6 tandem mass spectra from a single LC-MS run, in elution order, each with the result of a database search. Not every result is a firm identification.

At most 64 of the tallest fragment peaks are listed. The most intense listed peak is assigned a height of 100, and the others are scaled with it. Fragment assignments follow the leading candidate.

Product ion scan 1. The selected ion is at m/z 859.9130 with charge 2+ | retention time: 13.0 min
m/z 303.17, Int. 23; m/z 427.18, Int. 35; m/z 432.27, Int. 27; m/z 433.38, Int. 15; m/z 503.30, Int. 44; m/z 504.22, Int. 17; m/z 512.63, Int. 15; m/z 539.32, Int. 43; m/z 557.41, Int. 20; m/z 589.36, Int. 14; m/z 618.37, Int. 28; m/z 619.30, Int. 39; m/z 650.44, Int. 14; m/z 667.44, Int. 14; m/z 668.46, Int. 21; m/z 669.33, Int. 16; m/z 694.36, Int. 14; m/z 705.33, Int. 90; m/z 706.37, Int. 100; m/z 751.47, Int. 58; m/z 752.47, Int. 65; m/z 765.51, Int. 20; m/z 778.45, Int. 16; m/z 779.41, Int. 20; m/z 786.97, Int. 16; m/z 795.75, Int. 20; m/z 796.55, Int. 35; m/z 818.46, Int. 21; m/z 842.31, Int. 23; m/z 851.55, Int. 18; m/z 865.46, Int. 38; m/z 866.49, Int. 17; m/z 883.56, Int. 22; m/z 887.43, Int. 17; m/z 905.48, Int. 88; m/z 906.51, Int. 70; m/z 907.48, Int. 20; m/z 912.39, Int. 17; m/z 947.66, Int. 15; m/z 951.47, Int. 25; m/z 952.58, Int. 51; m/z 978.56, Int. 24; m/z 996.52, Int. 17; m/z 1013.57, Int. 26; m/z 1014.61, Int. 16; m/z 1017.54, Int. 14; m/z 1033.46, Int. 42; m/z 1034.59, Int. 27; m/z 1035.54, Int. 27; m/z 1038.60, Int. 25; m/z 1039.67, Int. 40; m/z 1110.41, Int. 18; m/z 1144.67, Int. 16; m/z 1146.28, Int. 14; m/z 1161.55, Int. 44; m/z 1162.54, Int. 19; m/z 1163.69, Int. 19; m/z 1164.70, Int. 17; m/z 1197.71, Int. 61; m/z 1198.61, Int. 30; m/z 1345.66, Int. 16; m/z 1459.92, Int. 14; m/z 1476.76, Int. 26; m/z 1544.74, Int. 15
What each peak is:
m/z 303.17: y2 +QR
m/z 432.27: y3 +E
m/z 503.30: y4 +A
m/z 618.37: y5 +D
m/z 705.33: y6 +S
m/z 818.46: y7 +I
m/z 905.48: y8 +S
m/z 1033.46: y9 +Q
m/z 1162.54: y10 +Q(deam)
m/z 1476.76: y13 +SNL
m/z 557.41: b5
m/z 1544.74: b14
m/z 887.43: y8-H2O
m/z 427.18: b4-NH3
m/z 539.32: b5-H2O
m/z 668.46: b6-H2O
m/z 996.52: b9-H2O
m/z 504.22: y4 isotope
m/z 1034.59: y9 isotope
Putative peptide: Q(deam)ISNLQ(deam)QSISDAEQR (confidence 0.50); else QISN(deam)LQ(deam)QSISDAEQR (confidence 0.15); else Q(deam)ISNLQQ(deam)SISDAEQR (confidence 0.15); else Q(deam)ISN(deam)LQQSISDAEQR (confidence 0.10)

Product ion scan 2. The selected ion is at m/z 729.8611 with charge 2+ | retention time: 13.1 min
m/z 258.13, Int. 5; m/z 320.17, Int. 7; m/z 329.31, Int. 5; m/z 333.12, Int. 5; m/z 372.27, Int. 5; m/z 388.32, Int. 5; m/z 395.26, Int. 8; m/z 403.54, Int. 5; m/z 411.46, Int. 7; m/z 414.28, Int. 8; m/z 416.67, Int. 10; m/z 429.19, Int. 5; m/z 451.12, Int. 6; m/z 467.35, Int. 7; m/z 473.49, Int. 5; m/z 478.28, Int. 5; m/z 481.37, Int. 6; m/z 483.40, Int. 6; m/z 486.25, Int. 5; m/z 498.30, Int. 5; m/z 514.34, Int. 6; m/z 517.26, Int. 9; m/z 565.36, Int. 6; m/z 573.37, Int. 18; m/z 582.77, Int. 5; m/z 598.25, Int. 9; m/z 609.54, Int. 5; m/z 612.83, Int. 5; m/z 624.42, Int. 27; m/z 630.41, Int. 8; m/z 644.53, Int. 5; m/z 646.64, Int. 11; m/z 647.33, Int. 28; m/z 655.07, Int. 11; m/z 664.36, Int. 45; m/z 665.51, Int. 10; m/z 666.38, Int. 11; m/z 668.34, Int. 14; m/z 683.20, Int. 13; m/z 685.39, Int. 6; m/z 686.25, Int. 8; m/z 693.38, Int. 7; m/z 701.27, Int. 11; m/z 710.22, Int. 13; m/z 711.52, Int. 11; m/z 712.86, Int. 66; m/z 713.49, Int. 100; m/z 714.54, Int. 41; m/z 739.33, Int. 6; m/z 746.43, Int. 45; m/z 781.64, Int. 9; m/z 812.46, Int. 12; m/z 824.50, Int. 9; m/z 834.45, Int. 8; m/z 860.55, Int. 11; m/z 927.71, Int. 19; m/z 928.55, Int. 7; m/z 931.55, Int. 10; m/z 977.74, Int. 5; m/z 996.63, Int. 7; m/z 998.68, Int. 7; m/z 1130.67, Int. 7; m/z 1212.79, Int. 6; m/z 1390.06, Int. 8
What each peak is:
m/z 329.31: y4
m/z 517.26: y6 +TS
m/z 713.49: y8 +PV
m/z 812.46: y9 +V
m/z 927.71: y10 +D
m/z 647.33: b6
m/z 746.43: b7 +V
m/z 1130.67: b11
m/z 598.25: y7-H2O
m/z 514.34: b5-H2O
m/z 714.54: y8 isotope
m/z 928.55: y10 isotope
Putative peptide: SM(ox)TPVDVPVTSPAAA (confidence 0.70); else none of these (confidence 0.30)

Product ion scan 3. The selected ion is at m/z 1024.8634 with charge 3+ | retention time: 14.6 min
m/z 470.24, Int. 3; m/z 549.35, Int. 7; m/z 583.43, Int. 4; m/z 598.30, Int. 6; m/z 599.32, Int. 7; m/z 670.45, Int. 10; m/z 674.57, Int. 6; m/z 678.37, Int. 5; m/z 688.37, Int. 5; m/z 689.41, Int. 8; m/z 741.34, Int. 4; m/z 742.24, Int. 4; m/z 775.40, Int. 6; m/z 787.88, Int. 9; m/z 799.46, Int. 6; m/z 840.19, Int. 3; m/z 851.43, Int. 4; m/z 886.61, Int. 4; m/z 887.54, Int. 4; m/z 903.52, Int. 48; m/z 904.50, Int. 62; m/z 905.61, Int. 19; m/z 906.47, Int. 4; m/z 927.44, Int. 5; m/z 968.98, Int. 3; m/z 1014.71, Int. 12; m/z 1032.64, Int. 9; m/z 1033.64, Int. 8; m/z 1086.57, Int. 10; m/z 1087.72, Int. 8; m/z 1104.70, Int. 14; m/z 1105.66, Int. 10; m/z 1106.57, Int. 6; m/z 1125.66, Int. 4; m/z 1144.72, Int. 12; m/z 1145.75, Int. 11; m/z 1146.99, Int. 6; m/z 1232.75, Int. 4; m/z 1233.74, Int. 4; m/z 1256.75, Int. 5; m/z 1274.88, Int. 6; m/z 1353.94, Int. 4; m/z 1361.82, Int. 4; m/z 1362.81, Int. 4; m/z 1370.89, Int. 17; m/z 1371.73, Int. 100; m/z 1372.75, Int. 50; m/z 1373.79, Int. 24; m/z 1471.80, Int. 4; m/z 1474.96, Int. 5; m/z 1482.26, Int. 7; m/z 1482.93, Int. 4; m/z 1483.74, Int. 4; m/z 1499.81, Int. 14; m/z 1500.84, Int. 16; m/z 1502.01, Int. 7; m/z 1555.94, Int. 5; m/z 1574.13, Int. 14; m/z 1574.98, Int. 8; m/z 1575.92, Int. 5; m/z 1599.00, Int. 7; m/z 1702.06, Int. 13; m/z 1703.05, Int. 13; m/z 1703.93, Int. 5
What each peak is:
m/z 549.35: y4
m/z 678.37: y5 +E
m/z 1032.64: y8 +QPQ(deam)
m/z 1274.88: y10 +EI
m/z 1371.73: y11 +P
m/z 1499.81: y12 +Q
m/z 1599.00: y13 +V
m/z 688.37: b6
m/z 775.40: b7 +S
m/z 1104.70: b10 +ESL
m/z 1232.75: b11 +K
m/z 1361.82: b12 +E
m/z 1474.96: b13 +L
m/z 1574.13: b14 +V
m/z 787.88: b14^2+
m/z 1702.06: b15 +Q
m/z 1014.71: y8-H2O
m/z 1256.75: y10-H2O
m/z 1353.94: y11-H2O
m/z 1482.93: y12-NH3
m/z 670.45: b6-H2O
m/z 1086.57: b10-H2O
m/z 1555.94: b14-H2O
m/z 904.50: y7 or b8
m/z 1087.72: b10-H2O isotope
m/z 1105.66: b10 isotope
m/z 1372.75: y11 isotope
m/z 1483.74: y12-NH3 isotope
m/z 1500.84: y12 isotope
m/z 1574.98: b14 isotope
m/z 1703.05: b15 isotope
Putative peptide: TESIKESESLKELVQPEIQPQ(deam)EFLNR (confidence 0.65); else TESIKESESLKELVQPEIQ(deam)PQEFLNR (confidence 0.30)

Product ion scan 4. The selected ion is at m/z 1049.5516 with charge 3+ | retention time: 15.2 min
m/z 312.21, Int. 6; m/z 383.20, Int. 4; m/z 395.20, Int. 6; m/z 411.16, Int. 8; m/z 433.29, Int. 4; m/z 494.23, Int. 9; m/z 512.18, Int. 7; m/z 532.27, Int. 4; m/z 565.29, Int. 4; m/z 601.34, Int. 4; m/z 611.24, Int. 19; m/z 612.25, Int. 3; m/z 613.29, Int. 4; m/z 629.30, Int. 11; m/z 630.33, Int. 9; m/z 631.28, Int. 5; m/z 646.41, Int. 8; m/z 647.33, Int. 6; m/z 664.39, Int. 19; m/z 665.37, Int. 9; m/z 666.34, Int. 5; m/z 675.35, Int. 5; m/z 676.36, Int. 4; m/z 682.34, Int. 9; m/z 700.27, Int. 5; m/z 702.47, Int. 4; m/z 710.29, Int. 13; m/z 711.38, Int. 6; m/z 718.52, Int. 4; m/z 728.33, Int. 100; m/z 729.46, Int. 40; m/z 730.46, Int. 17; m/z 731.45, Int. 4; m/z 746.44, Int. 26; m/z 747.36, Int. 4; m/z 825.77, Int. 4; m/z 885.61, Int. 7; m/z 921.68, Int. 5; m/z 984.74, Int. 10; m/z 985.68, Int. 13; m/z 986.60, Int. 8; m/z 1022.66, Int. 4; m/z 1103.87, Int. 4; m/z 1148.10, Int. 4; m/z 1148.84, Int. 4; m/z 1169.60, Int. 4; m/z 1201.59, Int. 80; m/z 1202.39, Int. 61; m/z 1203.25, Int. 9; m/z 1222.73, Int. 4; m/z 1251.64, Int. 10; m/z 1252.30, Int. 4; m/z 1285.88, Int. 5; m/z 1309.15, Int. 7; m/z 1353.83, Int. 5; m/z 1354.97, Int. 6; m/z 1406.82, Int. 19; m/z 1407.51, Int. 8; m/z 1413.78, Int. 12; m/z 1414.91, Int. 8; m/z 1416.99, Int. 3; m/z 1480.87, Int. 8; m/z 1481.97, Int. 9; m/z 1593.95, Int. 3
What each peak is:
m/z 675.35: y5
m/z 885.61: y7 +PL
m/z 1480.87: y12
m/z 1593.95: y13 +L
m/z 1201.59: y22^2+
m/z 532.27: b5
m/z 746.44: b7 +DV
m/z 629.30: b6-H2O
m/z 728.33: b7-H2O
m/z 729.46: b7-H2O isotope
m/z 747.36: b7 isotope
m/z 1481.97: y12 isotope
Putative peptide: SM(ox)TPVDVPVTSPAAAILPVHVYPLPQQM(ox)R (confidence 0.35); else none of these (confidence 0.65)

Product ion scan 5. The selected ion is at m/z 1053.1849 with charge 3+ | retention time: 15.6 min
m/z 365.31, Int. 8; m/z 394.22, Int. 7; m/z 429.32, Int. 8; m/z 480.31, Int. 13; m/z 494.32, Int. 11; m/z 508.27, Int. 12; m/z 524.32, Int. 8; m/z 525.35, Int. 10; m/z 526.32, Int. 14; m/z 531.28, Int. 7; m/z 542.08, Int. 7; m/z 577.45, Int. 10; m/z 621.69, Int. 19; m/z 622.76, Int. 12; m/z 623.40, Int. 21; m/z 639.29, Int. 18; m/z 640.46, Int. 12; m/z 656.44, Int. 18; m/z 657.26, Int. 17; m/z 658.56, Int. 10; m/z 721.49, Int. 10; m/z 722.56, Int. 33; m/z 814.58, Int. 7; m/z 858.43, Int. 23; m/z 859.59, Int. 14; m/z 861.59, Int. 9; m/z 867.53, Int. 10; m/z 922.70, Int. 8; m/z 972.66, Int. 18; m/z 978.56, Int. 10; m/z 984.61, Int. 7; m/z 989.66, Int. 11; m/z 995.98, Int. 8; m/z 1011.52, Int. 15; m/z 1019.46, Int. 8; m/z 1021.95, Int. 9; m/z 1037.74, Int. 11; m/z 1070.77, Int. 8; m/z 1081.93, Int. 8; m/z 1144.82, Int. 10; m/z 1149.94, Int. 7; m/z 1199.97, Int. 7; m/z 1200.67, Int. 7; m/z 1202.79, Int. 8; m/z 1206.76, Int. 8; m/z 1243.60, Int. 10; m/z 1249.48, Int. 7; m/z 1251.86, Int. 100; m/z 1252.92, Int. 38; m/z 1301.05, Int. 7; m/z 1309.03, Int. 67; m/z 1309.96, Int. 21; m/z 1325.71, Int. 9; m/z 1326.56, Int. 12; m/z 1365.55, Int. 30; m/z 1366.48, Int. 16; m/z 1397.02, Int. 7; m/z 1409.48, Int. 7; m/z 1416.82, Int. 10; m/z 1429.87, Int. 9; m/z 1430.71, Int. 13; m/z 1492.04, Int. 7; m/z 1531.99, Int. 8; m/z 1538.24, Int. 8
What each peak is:
m/z 365.31: y3 +FAK
m/z 494.32: y4 +E
m/z 722.56: y6 +N(deam)L
m/z 859.59: y7 +H
m/z 972.66: y8 +L
m/z 1200.67: y10 +EV
m/z 1081.93: y18^2+
m/z 1251.86: y21^2+ +PDQ
m/z 1309.03: y22^2+ +N
m/z 1365.55: y23^2+ +L
m/z 429.32: b4
m/z 656.44: b6 +LN
m/z 524.32: b5-H2O
m/z 525.35: b5-NH3
m/z 978.56: b9-H2O
Putative peptide: NGEQLNPDQLEAVEKYEEVLHN(deam)LEFAK (confidence 0.50); else NGEQLNPDQ(deam)LEAVEKYEEVLHNLEFAK (confidence 0.15); else none of these (confidence 0.35)

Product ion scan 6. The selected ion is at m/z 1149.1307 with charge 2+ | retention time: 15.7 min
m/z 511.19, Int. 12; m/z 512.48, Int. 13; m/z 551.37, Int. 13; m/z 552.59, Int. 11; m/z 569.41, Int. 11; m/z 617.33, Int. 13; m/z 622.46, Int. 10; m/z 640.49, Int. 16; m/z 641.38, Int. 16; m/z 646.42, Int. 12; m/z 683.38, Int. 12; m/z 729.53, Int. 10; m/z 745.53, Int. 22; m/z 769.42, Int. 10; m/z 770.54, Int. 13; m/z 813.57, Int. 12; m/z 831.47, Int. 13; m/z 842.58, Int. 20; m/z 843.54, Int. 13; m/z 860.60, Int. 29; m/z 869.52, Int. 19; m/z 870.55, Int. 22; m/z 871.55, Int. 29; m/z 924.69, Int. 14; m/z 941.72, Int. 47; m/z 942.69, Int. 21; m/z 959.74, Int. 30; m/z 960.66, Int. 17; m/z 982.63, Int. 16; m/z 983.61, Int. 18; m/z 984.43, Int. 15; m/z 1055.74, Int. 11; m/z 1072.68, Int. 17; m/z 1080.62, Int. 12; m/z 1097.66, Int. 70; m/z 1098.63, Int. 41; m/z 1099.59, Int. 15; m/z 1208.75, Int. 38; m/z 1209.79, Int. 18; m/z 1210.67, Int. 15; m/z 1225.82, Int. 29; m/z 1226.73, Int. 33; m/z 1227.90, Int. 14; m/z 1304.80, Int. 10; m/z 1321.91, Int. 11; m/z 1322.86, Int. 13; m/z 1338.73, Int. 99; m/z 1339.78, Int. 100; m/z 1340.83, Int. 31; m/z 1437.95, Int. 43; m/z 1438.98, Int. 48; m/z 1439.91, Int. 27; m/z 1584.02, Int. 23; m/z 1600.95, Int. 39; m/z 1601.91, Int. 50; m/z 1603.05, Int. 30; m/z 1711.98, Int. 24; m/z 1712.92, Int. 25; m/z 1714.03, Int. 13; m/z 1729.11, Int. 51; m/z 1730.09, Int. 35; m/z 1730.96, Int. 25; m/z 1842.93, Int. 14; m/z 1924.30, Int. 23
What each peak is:
m/z 640.49: y5
m/z 769.42: y6 +Q(deam)
m/z 870.55: y7 +T
m/z 983.61: y8 +L
m/z 1097.66: y9 +N
m/z 1225.82: y10 +Q
m/z 1338.73: y11 +L
m/z 1437.95: y12 +V
m/z 1600.95: y13 +Y
m/z 1729.11: y14 +Q
m/z 569.41: b5
m/z 860.60: b7 +QY
m/z 959.74: b8 +V
m/z 1072.68: b9 +L
m/z 1924.30: b16
m/z 622.46: y5-H2O
m/z 1208.75: y10-NH3
m/z 1711.98: y14-NH3
m/z 842.58: b7-H2O
m/z 941.72: b8-H2O
m/z 1055.74: b9-NH3
m/z 960.66: b8 isotope
m/z 1098.63: y9 isotope
m/z 1209.79: y10-NH3 isotope
m/z 1339.78: y11 isotope
m/z 1712.92: y14-NH3 isotope
m/z 1730.09: y14 isotope
Putative peptide: TILQIQYVLQNLTQ(deam)EHVQK (confidence 0.75); else TILQIQYVLQNLTQEHVQ(deam)K (confidence 0.15); else TILQIQYVLQN(deam)LTQEHVQK (confidence 0.05)

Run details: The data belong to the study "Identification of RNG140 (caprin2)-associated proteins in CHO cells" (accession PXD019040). Derived from Rattus norvegicus. The study looks for proteins that associate with the RNA-binding protein RNG140 (caprin2), which is involved in translational regulation. CHO cells stably expressing GFP or RNG140-GFP were immunoprecipitated with anti-GFP, and the co-precipitated proteins were identified by mass spectrometry. Sample details: strain: CHO; material: cells; genotype: stable expression of RNG140-GFP; treatment: anti-GFP immunoprecipitation; extract: immunoprecipitate, in-gel trypsin digest. Proteolytic enzyme: trypsin. Measurements were performed with LTQ Orbitrap Elite as the instrument. Fragment m/z values are accurate only to about 0.5.